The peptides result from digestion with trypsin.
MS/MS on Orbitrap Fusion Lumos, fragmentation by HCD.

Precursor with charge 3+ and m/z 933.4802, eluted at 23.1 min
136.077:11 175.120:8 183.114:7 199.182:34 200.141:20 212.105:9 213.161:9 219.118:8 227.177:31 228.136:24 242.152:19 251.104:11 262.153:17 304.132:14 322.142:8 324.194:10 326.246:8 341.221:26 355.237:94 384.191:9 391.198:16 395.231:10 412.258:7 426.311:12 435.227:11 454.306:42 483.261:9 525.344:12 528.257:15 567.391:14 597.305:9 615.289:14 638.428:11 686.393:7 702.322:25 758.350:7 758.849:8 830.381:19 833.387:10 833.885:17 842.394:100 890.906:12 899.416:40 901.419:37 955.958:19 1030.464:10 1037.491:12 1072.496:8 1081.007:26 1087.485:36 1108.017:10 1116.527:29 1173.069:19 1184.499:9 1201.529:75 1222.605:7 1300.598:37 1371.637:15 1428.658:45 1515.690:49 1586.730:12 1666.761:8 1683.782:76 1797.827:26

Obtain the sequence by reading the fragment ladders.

A precursor at m/z 933.4802 with charge 3+ means a neutral mass of 2797.419 Da.

y series, read from the C-terminus, beginning at water plus a proton (19.018):
y1 175.120: +156.102 = R
y2 262.153: +87.033 = S
y3 391.198: +129.045 = E
y4 528.257: +137.059 = H
y5 615.289: +87.032 = S
y6 702.322: +87.033 = S
y7 830.381: +128.059 = Q
y8 901.419: +71.038 = A
y9 1030.464: +129.045 = E
y10 1087.485: +57.021 = G
y11 1201.529: +114.044 = N
y12 1300.598: +99.069 = V
y13 1371.637: +71.039 = A
y14 1428.658: +57.021 = G
y15 1515.690: +87.032 = S
y16 1586.730: +71.040 = A
y17 1683.782: +97.052 = P
y18 1797.827: +114.045 = N
Subtracting the last y ion from MH+: 1000.60 = an unread stretch

b ladder, starting at 1.007 for a proton, read from the N-terminus:
b2 227.177: +226.170 = maybe L/I + L/I
b3 355.237: +128.060 = Q
b4 454.306: +99.069 = V
b5 567.391: +113.085 = L/I
b6 638.428: +71.037 = A

Joining the ladders at b 638.428 and y 1797.827: 363.18 = an unread stretch

What the steps support is <226.170>QVLA<363.18>NPASGAVNGEAQSSHESR; they leave the rest open. L is written for L/I.

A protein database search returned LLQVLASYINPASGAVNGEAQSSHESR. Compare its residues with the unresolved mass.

- LL: calculated 226.168, observed 226.170
- SYI: calculated 363.179, observed 363.18
Whole peptide: calculated 2797.399 Da, measured 2797.419.

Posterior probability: 0.99
Fragment matches:
175.120	y1 +R
262.153	y2 +S
391.198	y3 +E
528.257	y4 +H
615.289	y5 +S
702.322	y6 +S
830.381	y7 +Q
901.419	y8 +A
1030.464	y9 +E
1087.485	y10 +G
1201.529	y11 +N
1300.598	y12 +V
1371.637	y13 +A
1428.658	y14 +G
1515.690	y15 +S
758.350	y15^2
1586.730	y16 +A
1683.782	y17 +P
842.394	y17^2
1797.827	y18 +N
899.416	y18^2
955.958	y19^2 +I
1037.491	y20^2 +Y
1081.007	y21^2 +S
1116.527	y22^2 +A
1173.069	y23^2 +L
1222.605	y24^2 +V
227.177	b2 +LL
355.237	b3 +Q
454.306	b4 +V
567.391	b5 +L
638.428	b6 +A
1184.499	y11-NH3
1666.761	y17-NH3
833.387	y17-H2O^2
833.885	y17-NH3^2
890.906	y18-NH3^2
1072.496	y21-NH3^2
1108.017	y22-NH3^2
199.182	a2
426.311	a4
200.141	int QV-CO
212.105	int NP
213.161	int VL
228.136	int QV
242.152	int LQ
251.104	int SY
304.132	int ASY-H2O
322.142	int ASY
341.221	int LQV
384.191	int PASGA
412.258	int QVLA
435.227	int LASY
483.261	int PASGAV
136.077	immonium Y
758.849	y15^2 13C